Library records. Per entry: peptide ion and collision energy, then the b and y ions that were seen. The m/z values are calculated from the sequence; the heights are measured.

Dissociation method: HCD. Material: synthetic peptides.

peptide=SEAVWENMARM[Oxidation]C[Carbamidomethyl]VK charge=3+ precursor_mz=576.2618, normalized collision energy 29
670.799 = 1.00 y(10)^2
755.852 = 1.00 y(12)^2
217.082 = 0.68 b(2)
288.119 = 0.43 b(3)
720.333 = 0.39 y(11)^2
577.759 = 0.19 y(9)^2
147.113 = 0.09 y(1)
513.238 = 0.07 y(8)^2
387.187 = 0.06 b(4)
1025.469 = 0.05 y(8)
780.385 = 0.02 y(6)
587.769 = 0.01 b(10)^2
1340.591 = 0.01 y(10)
709.348 = 0.01 y(5)
246.181 = 0.01 y(2)

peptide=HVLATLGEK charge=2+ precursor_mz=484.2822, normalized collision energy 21
731.430 = 1.00 y(7)
237.135 = 0.80 b(2)
830.498 = 0.23 y(8)
618.346 = 0.12 y(6)
821.452 = 0.07 b(8)
147.113 = 0.07 y(1)
350.219 = 0.06 b(3)
333.177 = 0.04 y(3)
547.309 = 0.03 y(5)
692.409 = 0.03 b(7)
276.155 = 0.02 y(2)
421.256 = 0.02 b(4)
635.388 = 0.02 b(6)
446.261 = 0.02 y(4)
522.303 = 0.01 b(5)

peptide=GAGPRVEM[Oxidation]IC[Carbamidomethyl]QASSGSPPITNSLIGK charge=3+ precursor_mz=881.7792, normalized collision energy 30
1039.615 = 1.00 y(10)
520.311 = 0.77 y(10)^2
942.562 = 0.29 y(9)
927.472 = 0.27 b(9)
643.803 = 0.22 b(12)^2
1183.668 = 0.20 y(12)
204.134 = 0.19 y(2)
1270.700 = 0.19 y(13)
1087.502 = 0.14 b(10)
732.425 = 0.13 y(7)
1126.647 = 0.12 y(11)
1357.732 = 0.11 y(14)
544.255 = 0.11 b(10)^2
407.697 = 0.11 b(8)^2
608.284 = 0.10 b(11)^2
1215.561 = 0.10 b(11)
667.352 = 0.10 b(7)
147.113 = 0.10 y(1)
464.239 = 0.05 b(9)^2
1604.716 = 0.05 b(16)
631.377 = 0.04 y(6)
471.785 = 0.04 y(9)^2
317.218 = 0.03 y(3)
517.334 = 0.03 y(5)

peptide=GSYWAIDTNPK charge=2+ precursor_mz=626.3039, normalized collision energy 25
758.404 = 1.00 y(7)
687.367 = 0.61 y(6)
944.484 = 0.43 y(8)
574.283 = 0.35 y(5)
565.241 = 0.15 b(5)
459.256 = 0.14 y(4)
494.203 = 0.13 b(4)
472.745 = 0.12 y(8)^2
308.124 = 0.12 b(3)
244.166 = 0.11 y(2)
554.277 = 0.10 y(9)^2
358.208 = 0.06 y(3)
678.325 = 0.04 b(6)
1107.547 = 0.03 y(9)
145.061 = 0.02 b(2)
147.113 = 0.01 y(1)
894.399 = 0.01 b(8)
793.352 = 0.01 b(7)
1008.442 = 0.01 b(9)
597.793 = 0.01 y(10)^2
344.187 = 0.01 y(6)^2

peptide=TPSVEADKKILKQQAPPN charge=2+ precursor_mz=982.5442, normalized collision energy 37
327.166 = 1.00 y(3)
230.114 = 0.48 y(2)
199.108 = 0.10 b(2)
956.505 = 0.06 b(9)
286.140 = 0.06 b(3)
1182.673 = 0.05 b(11)
700.315 = 0.04 b(7)
385.208 = 0.04 b(4)
1069.589 = 0.04 b(10)
514.251 = 0.04 b(5)
828.410 = 0.04 b(8)
398.203 = 0.02 y(4)
782.416 = 0.02 y(7)
1637.922 = 0.02 b(15)
133.061 = 0.02 y(1)
585.288 = 0.02 b(6)
867.991 = 0.01 b(16)^2

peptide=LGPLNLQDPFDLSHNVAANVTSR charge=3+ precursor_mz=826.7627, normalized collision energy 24
814.413 = 1.00 y(15)^2
935.956 = 0.65 y(17)^2
871.926 = 0.54 y(16)^2
1049.519 = 0.47 y(19)^2
992.498 = 0.42 y(18)^2
718.384 = 0.25 y(7)
268.166 = 0.23 b(3)
495.293 = 0.19 b(5)
851.462 = 0.17 b(8)
608.377 = 0.16 b(6)
634.839 = 0.15 y(12)^2
381.250 = 0.14 b(4)
534.781 = 0.13 y(10)^2
817.453 = 0.12 y(8)
931.496 = 0.11 y(9)
578.297 = 0.08 y(11)^2
647.347 = 0.08 y(6)
880.952 = 0.08 b(16)^2
736.435 = 0.08 b(7)
831.418 = 0.07 b(15)^2
1106.061 = 0.07 y(20)^2
774.396 = 0.06 b(14)^2
1155.587 = 0.05 y(11)
576.310 = 0.05 y(5)
765.887 = 0.05 y(14)^2
363.199 = 0.04 y(3)
692.352 = 0.04 y(13)^2
1068.554 = 0.04 y(10)
1210.610 = 0.03 b(11)
1154.588 = 0.03 y(21)^2
171.113 = 0.03 b(2)
175.119 = 0.02 y(1)
262.151 = 0.02 y(2)
916.471 = 0.02 b(17)^2
1410.726 = 0.01 b(13)
462.267 = 0.01 y(4)
1268.671 = 0.01 y(12)
1627.819 = 0.01 y(15)
1183.098 = 0.01 y(22)^2
1323.694 = 0.01 b(12)
1383.698 = 0.01 y(13)